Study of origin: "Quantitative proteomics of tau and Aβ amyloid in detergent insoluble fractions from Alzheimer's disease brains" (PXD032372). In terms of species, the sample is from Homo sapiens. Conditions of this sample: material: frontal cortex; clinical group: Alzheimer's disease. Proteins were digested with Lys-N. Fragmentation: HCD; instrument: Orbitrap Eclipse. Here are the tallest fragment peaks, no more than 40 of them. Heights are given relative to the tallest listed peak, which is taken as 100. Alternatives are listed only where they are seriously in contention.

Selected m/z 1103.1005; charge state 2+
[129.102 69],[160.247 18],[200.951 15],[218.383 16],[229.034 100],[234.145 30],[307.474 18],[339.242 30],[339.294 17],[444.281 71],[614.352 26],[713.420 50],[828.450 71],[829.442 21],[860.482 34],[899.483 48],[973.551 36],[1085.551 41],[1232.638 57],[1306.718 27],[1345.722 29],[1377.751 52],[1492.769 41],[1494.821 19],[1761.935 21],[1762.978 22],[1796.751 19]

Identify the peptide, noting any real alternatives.
KKEDLVFIFWAPESAPLKS (99%)

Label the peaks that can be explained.
234.145 -> y2 +KS; 444.281 -> y4 +PL; 828.450 -> y8; 899.483 -> y9 +A; 1085.551 -> y10 +W; 1232.638 -> y11 +F; 1345.722 -> y12 +I; 1492.769 -> y13 +F; 614.352 -> b5; 713.420 -> b6 +V; 860.482 -> b7 +F; 1306.718 -> b10 +IFW; 1377.751 -> b11 +A; 1761.935 -> b15; 339.242 -> PLK internal